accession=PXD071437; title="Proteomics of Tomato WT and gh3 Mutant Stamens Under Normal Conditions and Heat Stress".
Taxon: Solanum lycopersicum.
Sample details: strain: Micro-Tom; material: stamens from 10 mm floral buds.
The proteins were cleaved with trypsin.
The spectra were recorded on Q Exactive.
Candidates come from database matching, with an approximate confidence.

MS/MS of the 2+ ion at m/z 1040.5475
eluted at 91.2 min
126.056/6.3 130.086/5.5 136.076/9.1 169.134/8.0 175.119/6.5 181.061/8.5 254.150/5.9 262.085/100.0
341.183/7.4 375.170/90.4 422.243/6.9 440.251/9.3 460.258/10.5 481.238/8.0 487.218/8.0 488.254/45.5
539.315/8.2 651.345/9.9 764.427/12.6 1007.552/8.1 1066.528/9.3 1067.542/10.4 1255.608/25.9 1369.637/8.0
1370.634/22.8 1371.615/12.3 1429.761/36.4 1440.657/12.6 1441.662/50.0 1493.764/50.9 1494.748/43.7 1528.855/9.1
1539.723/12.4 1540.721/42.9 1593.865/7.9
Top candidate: NM(ox)IIVPEM(ox)IGSVIGIYNGK
Match confidence: 90%
Other candidates: -
Chemical formula: C92H154N22O28S2
Theoretical neutral mass: 2079.0744 Da
Explained intensity: 54%
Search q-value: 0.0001
Protein match: 40S ribosomal protein S15 (LOC101249784, A0A3Q7F5X2)
Location: 88-106
Matched peaks: 481.238 is y4+ | 651.345 is y6+ | 764.427 is y7+ | 1007.552 is y10+ | 1493.764 is y14+ | 262.085 is b2+ | 375.170 is b3+ | 488.254 is b4+ | 130.086 is y1-NH3+ | 1429.761 is y14-CH4SO+ | 460.258 is a4+ | 487.218 is internal PEM(ox)I | 136.076 is imm Y
Likely interfering peptide: VSGPVVVADGMGGAAMYELVR/2 at m/z 1039.52, with 175.119 is y1+ | 341.183 is b4+ | 440.251 is b5+ | 539.315 is b6+ | 1066.528 is y10+ | 1440.657 is y14+ | 1539.723 is y15+